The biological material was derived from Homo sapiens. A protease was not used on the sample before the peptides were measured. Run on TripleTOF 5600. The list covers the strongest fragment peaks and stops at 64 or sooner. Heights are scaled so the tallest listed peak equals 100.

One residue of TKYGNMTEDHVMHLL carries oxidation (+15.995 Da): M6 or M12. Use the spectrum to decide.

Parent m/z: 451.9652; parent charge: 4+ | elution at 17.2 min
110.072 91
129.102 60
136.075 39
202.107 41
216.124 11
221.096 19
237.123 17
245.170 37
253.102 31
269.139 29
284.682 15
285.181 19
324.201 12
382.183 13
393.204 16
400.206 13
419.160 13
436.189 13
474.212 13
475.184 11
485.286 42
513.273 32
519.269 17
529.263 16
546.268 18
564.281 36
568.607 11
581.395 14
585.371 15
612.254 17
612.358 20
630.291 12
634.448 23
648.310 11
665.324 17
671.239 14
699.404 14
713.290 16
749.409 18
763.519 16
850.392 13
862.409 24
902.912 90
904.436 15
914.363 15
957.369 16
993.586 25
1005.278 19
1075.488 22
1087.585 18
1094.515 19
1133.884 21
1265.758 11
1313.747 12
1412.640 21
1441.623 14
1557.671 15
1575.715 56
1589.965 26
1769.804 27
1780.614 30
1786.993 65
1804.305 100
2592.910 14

Modification at M6 explains y(4) at 513.273, y(5) at 612.358 and y(9) at 1094.515; modification at M12 does not. M6 bears the modification, and the peptide is TKYGNM(ox)TEDHVMHLL.

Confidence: strong
Ions assigned: 110.072 is imm H; 1575.715 is y(13); 136.075 is imm Y; 564.281 is b(5); 513.273 is y(4); 1412.640 is y(12); 612.358 is y(5); 1094.515 is y(9); 749.409 is y(6); 546.268 is b(5)-H2O; 393.204 is b(3); 1557.671 is y(13)-H2O; 568.607 is y(14)^3